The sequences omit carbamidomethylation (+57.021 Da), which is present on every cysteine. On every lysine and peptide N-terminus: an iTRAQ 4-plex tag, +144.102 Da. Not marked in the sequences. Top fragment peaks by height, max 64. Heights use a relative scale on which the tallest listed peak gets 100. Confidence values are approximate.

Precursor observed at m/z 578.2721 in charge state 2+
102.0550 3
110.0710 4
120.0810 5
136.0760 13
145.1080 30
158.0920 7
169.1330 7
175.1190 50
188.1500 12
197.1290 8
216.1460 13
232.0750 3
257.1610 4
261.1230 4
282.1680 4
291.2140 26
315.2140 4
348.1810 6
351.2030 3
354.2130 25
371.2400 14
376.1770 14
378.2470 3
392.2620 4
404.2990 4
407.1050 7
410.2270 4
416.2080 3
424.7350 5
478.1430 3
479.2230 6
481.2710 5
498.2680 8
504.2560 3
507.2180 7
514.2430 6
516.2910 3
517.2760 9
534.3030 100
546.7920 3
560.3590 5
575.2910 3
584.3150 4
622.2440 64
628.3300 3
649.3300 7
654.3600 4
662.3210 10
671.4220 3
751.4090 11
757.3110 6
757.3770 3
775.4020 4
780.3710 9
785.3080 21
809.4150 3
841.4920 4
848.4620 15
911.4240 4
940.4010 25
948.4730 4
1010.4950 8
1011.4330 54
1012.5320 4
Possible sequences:
1) ACMDYPVR (99%)
PTMs: only the fixed ones
Calculated mass: 1154.5334 Da
Precursor error: -3.3 ppm
Intensity explained: 65%
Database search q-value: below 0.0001
Species: Mus musculus
Order not shown by the fragments: P6-V7
What each peak is:
m/z 136.0760: imm(Y)
m/z 145.1080: intact tag
m/z 158.0920: y1-17
m/z 169.1330: internal PV-28
m/z 175.1190: y1
m/z 188.1500: a1
m/z 197.1290: internal PV
m/z 216.1460: b1
m/z 257.1610: y2-17
m/z 261.1230: internal YP
m/z 348.1810: a2
m/z 354.2130: y3-17
m/z 371.2400: y3
m/z 376.1770: b2
m/z 407.1050: internal CMD
m/z 479.2230: a3
m/z 507.2180: b3
m/z 516.2910: y4-18
m/z 517.2760: y4-17
m/z 534.3030: y4
m/z 622.2440: b4
m/z 649.3300: y5
m/z 757.3110: a5
m/z 780.3710: y6
m/z 785.3080: b5
m/z 940.4010: y7

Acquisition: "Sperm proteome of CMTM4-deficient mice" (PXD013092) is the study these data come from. Origin (species): Mus musculus. Sample conditions: material: sperm; itraq mix: Cmtm4 knockout and wild type. The enzyme used for digestion was trypsin. Measured on Q Exactive.